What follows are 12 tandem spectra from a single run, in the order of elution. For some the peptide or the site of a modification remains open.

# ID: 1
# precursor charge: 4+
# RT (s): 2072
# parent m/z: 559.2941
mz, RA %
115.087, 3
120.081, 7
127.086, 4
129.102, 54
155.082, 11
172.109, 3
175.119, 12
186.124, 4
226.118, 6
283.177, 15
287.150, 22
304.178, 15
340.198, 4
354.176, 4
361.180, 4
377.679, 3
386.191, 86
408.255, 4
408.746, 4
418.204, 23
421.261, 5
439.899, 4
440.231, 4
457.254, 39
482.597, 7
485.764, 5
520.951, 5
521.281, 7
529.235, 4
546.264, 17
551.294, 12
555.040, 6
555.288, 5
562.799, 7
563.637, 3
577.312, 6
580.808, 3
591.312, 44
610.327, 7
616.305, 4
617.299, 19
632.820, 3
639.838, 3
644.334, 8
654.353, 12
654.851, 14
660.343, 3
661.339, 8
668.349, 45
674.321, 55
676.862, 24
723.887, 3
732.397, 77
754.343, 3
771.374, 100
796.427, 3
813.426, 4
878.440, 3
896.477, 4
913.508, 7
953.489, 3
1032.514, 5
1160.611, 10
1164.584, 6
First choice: FRPIRQDGPGGPTKPGTQ(-nh3)GER (confidence 0.35)
Fragment matches:
mz,ion
175.119,y1
361.180,y3
632.820,y13++
661.339,y14++
304.178,b2
913.508,b7
457.254,b7++
485.764,b8++
562.799,b10++
591.312,b11++
639.838,b12++
644.334,b19+++
287.150,b2-NH3
896.477,b7-NH3
953.489,b8-NH3
1164.584,b11-NH3
555.040,p-NH3++++
283.177,int. KPG
610.327,int. PIRQD
120.081,imm F
555.288,p-NH3++++ iso1

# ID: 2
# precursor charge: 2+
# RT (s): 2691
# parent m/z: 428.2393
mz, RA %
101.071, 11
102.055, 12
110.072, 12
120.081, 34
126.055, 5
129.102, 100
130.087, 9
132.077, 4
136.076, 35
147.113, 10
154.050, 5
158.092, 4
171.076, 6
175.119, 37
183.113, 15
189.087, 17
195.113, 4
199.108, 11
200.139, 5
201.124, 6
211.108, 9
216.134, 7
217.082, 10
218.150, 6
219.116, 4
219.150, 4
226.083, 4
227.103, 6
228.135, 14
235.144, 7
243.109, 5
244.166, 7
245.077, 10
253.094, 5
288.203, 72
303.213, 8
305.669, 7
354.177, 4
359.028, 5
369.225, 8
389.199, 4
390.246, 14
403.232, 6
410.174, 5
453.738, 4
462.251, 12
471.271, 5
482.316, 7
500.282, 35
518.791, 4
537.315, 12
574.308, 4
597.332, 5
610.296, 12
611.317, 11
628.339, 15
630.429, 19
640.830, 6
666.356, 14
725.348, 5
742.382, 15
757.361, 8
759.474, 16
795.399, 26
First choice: LNQPDLR (confidence 0.99)
Cleavage: one end was not made by the enzyme
Residues whose order the peaks leave open: none
Fragment matches:
mz,ion
175.119,y1
288.203,y2
403.232,y3
500.282,y4
628.339,y5
742.382,y6
228.135,b2
158.092,y1-NH3
611.317,y5-NH3
305.669,y5-H2O++
725.348,y6-NH3
211.108,b2-NH3
200.139,a2
101.071,imm Q

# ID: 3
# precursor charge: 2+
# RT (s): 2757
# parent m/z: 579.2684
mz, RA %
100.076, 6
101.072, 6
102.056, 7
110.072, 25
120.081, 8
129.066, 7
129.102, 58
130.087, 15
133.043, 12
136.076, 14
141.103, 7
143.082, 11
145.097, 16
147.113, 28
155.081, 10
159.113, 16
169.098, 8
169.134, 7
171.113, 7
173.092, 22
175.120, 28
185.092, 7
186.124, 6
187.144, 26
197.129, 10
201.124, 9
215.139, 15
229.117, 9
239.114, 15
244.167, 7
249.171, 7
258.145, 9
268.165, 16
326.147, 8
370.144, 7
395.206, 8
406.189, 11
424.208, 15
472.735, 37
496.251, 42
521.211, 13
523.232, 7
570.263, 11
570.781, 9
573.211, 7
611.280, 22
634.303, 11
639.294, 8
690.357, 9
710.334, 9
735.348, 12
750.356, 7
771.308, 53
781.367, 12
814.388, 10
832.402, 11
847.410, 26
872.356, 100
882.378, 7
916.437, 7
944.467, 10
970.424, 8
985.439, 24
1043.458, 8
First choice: IDM(ox)AAYEEAK at M+1 (confidence 0.80)
Fragment matches:
mz,ion
147.113,y1
639.294,y5
710.334,y6
781.367,y7
229.117,b2
129.102,y1-H2O
130.087,y1-NH3
201.124,a2
102.056,imm E
136.076,imm Y

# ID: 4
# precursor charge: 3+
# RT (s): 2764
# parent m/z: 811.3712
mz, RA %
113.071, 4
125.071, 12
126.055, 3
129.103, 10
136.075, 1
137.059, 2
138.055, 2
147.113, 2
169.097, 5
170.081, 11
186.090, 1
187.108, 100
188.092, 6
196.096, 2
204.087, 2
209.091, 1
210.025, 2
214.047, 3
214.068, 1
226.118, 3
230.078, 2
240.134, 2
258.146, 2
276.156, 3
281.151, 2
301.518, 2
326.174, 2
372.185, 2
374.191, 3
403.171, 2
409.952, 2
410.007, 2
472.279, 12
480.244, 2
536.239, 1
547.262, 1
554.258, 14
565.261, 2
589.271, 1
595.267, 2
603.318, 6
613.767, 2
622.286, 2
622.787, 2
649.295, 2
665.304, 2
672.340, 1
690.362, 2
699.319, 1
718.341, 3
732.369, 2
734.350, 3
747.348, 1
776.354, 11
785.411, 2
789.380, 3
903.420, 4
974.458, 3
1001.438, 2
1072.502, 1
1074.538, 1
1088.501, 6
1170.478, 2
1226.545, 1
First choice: NKEKGEVDNDN(deam)VNANADMPVEK at M+1 (confidence 0.45) / NKEKGEVDNDNVNANADMPVEK at M+2 (confidence 0.20) / NKEKGEVDNDNVN(deam)ANADMPVEK at M+1 (confidence 0.15) / NKEKGEVDN(deam)DNVNANADMPVEK at M+1 (confidence 0.05)
Fragment matches, taking the likeliest candidate:
mz,ion
147.113,y1
276.156,y2
472.279,y4
603.318,y5
718.341,y6
789.380,y7
903.420,y8
974.458,y9
1088.501,y10
372.185,b3
785.411,b7
565.261,b10++
129.103,y1-H2O
258.146,y2-H2O
536.239,y10-NH3++
226.118,b2-NH3
113.071,b2-H2O++
1226.545,b11-H2O
613.767,b11-H2O++

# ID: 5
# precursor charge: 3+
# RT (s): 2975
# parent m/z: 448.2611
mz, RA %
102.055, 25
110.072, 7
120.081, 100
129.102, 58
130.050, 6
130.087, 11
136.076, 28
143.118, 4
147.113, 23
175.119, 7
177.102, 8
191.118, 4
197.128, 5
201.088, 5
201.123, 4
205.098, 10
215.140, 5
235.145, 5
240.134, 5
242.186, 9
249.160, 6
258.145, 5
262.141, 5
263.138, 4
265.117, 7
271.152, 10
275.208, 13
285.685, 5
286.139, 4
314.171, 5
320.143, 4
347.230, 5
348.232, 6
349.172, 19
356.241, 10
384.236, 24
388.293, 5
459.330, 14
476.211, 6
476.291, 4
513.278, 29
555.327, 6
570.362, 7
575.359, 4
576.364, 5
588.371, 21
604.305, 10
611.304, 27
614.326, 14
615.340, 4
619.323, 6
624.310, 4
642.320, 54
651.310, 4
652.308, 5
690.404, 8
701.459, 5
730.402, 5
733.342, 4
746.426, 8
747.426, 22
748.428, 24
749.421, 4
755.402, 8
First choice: unknown

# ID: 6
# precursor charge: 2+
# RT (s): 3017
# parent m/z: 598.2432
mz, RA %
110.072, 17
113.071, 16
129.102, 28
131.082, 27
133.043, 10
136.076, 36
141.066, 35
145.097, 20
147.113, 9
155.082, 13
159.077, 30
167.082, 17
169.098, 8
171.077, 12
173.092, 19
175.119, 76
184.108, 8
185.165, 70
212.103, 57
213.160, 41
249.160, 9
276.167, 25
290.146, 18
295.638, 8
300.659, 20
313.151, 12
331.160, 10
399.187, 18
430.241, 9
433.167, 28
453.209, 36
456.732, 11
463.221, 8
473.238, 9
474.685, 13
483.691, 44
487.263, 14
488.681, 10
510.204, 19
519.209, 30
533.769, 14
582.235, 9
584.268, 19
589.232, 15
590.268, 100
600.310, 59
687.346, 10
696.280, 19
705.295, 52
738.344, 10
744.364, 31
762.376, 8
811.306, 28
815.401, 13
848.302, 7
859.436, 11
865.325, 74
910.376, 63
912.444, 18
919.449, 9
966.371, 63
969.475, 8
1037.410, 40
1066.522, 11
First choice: GTATC(cam)DHYDR (confidence 0.99)
Cleavage: one end was not made by the enzyme
Residues whose order the peaks leave open: G1-T2
Fragment matches:
mz,ion
175.119,y1
290.146,y2
453.209,y3
590.268,y4
705.295,y5
865.325,y6
433.167,y6++
966.371,y7
483.691,y7++
1037.410,y8
519.209,y8++
159.077,b2
331.160,b4
848.302,y6-NH3
474.685,y7-H2O++
510.204,y8-H2O++
141.066,b2-H2O
212.103,b3-H2O
313.151,b4-H2O
131.082,a2
145.097,int. TA-CO
155.082,int. TA-H2O
173.092,int. TA
110.072,imm H
133.043,imm C(cam)
136.076,imm Y

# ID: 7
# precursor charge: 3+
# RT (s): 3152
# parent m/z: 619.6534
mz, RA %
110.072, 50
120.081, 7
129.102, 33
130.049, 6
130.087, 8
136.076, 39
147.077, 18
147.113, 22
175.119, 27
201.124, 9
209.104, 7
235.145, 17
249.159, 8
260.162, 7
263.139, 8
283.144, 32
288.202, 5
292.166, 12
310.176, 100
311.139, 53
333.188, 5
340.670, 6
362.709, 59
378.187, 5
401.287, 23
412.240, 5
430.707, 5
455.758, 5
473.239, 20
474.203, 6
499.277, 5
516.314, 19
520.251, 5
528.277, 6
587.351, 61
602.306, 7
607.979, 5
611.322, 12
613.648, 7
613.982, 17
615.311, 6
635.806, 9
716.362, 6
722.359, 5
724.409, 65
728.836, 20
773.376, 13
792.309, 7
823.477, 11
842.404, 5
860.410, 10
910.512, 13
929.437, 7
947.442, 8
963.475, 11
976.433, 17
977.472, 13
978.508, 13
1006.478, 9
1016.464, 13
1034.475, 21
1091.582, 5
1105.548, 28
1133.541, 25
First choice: RLEESTGSSSVHADLIR (confidence 0.99)
Cleavage: one end was not made by the enzyme
Residues whose order the peaks leave open: R1-E4
Fragment matches:
mz,ion
175.119,y1
288.202,y2
401.287,y3
516.314,y4
587.351,y5
724.409,y6
362.709,y6++
823.477,y7
412.240,y7++
910.512,y8
455.758,y8++
499.277,y9++
528.277,b4
615.311,b5
716.362,b6
773.376,b7
860.410,b8
430.707,b8++
947.442,b9
1034.475,b10
1133.541,b11
635.806,b12++
728.836,b14++
378.187,b7-H2O++
842.404,b8-H2O
929.437,b9-H2O
1016.464,b10-H2O
1006.478,a10
1105.548,a11
613.648,p-H2O+++
613.982,p-NH3+++
209.104,int. HA
110.072,imm H

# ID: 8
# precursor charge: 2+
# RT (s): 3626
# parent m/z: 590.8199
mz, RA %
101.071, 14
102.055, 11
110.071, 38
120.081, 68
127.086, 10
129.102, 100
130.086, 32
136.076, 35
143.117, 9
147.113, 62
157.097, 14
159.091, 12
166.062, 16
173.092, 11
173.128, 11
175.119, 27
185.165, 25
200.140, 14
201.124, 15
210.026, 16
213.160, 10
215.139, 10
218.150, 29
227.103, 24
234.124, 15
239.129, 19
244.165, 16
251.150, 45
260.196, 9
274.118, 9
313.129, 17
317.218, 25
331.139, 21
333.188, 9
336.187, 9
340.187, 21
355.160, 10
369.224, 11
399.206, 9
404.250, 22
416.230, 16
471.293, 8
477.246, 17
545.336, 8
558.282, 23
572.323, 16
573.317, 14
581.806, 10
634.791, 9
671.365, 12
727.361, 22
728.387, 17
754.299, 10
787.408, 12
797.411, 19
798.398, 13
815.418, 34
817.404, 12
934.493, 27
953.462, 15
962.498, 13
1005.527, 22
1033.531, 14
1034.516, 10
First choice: RAAAGMLGSFAK at M+1 (confidence 0.99)
Residues whose order the peaks leave open: R1-M6
Fragment matches:
mz,ion
147.113,y1
218.150,y2
558.282,b6
671.365,b7
336.187,b7++
728.387,b8
815.418,b9
1033.531,b11
129.102,y1-H2O
130.086,y1-NH3
200.140,y2-H2O
201.124,y2-NH3
1005.527,y11-H2O
797.411,b9-H2O
798.398,b9-NH3
399.206,b9-H2O++
581.806,p-NH3++
120.081,imm F

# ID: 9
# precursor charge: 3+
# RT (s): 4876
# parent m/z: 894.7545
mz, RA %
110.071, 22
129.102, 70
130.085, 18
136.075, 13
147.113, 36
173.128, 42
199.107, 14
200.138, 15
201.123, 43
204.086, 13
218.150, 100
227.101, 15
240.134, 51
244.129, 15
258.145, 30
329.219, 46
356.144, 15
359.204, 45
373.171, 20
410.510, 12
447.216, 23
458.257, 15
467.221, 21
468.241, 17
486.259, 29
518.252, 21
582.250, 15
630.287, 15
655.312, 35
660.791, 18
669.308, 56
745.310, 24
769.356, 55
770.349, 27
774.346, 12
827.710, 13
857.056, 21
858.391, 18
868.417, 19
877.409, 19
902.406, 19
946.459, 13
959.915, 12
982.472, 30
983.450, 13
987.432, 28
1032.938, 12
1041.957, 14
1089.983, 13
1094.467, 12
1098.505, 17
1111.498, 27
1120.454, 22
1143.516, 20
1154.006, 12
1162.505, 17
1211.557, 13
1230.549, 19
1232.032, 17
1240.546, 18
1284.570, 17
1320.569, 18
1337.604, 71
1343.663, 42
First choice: LSGVELYDHTLDPEENVNHADDAK at M+1 (confidence 0.90)
Residues whose order the peaks leave open: V4-E5, Y7-D12, P13-E15, N16-V17, N18-D22
Fragment matches:
mz,ion
147.113,y1
218.150,y2
770.349,y7
983.450,y9
1041.957,y18++
1098.505,y19++
827.710,y22+++
1284.570,y23++
201.123,b2
258.145,b3
486.259,b5
1343.663,b12
129.102,y1-H2O
130.085,y1-NH3
200.138,y2-H2O
1094.467,y10-H2O
1320.569,y12-H2O
660.791,y12-H2O++
1032.938,y18-H2O++
1089.983,y19-NH3++
1154.006,y20-H2O++
1232.032,y22-H2O++
240.134,b3-H2O
468.241,b5-H2O
173.128,a2
458.257,a5
244.129,int. SGV
356.144,int. PEE
373.171,int. SGVE
110.071,imm H
136.075,imm Y

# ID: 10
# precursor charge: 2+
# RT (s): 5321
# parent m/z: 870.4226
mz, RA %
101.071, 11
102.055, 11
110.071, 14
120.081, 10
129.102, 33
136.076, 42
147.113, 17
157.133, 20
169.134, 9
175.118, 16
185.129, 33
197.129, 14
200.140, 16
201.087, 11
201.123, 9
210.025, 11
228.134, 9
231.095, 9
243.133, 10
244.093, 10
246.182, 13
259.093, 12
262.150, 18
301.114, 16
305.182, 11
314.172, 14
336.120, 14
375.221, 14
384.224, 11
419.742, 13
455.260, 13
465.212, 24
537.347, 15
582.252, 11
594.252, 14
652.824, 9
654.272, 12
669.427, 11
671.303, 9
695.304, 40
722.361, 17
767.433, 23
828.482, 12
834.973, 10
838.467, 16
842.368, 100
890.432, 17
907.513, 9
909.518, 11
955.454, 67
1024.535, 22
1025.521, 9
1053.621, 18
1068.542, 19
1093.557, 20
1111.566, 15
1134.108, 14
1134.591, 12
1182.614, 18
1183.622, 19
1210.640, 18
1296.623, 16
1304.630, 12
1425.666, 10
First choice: LAEENNLIFTEC(cam)SAK at M+1 (confidence 0.99)
Residues whose order the peaks leave open: L1-A2, S13-A14
Fragment matches:
mz,ion
147.113,y1
305.182,y3
465.212,y4
594.252,y5
695.304,y6
842.368,y7
955.454,y8
1068.542,y9
1296.623,y11
1425.666,y12
185.129,b2
314.172,b3
671.303,b6
129.102,y1-H2O
200.140,y2-H2O
201.123,y2-NH3
654.272,b6-NH3
157.133,a2
455.260,int. NNLI
102.055,imm E
120.081,imm F

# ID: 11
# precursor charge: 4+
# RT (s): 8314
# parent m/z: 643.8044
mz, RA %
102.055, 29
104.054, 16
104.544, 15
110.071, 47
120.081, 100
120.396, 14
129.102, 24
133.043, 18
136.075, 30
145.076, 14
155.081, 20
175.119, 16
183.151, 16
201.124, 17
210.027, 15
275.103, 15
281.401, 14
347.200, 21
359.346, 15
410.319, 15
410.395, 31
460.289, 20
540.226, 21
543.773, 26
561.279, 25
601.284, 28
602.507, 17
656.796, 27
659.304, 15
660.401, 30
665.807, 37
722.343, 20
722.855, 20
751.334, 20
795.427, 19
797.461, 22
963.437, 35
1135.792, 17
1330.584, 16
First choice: EAGLAHLC(cam)EFIEDC(cam)EHTVLATR at M+1 (confidence 0.90)
Residues whose order the peaks leave open: E1-F10, C14-E15, T17-V18, A20-T21
Fragment matches:
mz,ion
175.119,y1
347.200,y3
460.289,y4
660.401,y6
797.461,y7
543.773,y9++
601.284,y10++
1330.584,y11
665.807,y11++
722.343,y12++
656.796,y11-H2O++
561.279,b6-H2O
963.437,b9-H2O
102.055,a1
201.124,int. TV
540.226,int. HLC(cam)E
110.071,imm H
120.081,imm F
133.043,imm C(cam)

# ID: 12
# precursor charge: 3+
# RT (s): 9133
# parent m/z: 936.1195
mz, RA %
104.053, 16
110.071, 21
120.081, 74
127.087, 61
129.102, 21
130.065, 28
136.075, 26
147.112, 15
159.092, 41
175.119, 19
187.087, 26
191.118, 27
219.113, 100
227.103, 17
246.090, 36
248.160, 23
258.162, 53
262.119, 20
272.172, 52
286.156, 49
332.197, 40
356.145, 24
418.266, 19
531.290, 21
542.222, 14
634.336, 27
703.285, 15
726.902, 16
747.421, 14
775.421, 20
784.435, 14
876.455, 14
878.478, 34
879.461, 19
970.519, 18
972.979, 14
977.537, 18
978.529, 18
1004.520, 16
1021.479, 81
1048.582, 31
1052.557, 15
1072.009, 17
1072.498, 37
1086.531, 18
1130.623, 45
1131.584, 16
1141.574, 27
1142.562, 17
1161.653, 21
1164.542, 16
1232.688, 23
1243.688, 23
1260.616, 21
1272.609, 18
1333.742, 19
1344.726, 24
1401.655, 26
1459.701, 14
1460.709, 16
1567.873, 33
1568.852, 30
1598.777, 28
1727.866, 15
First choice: none found

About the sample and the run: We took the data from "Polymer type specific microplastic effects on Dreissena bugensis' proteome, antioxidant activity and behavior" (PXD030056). In terms of species, the sample is from Dreissena rostriformis bugensis. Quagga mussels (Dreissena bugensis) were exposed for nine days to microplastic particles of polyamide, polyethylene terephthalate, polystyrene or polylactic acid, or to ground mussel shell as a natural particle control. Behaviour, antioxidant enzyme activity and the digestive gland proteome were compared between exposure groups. Conditions of this sample: material: digestive gland. Digestion of the proteins employed trypsin. Instrument | Q Exactive HF-X.